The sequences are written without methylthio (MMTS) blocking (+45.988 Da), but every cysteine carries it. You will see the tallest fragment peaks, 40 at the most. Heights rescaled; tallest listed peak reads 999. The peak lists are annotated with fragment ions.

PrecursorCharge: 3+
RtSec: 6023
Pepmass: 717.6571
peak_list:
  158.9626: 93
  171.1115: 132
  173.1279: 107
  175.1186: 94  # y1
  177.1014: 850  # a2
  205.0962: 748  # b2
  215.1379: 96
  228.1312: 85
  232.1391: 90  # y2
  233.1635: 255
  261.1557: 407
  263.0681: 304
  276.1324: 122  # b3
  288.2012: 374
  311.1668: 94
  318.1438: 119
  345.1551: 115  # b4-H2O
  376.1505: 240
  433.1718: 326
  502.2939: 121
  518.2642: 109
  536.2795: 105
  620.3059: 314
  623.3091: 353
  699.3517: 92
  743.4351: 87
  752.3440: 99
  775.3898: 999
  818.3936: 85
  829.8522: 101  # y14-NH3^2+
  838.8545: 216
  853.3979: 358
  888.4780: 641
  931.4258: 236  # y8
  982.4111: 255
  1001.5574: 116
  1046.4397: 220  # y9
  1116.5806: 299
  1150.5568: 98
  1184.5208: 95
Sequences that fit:
1. GFASIYNTNHDNSSYFTGR | fairly high, 90%
Modifications: none; Formula: C94H131N27O32; Calculated monoisotopic mass: 2149.9453 Da; Explained intensity: 27%; Cleavages seen: 6 of 18; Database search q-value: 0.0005; Source protein: Uncharacterized transporter YHL008C (YHL008C, P38750); Stretches of unproven order: G1-F2, S4-H10, N12-T17

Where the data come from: The biological source of the sample is Saccharomyces cerevisiae. Sample details: material: whole cell lysate, affinity pulldown eluate; medium: YPD; time: mid-exponential phase. The protease used was trypsin. Mass spectrometer: Q Exactive.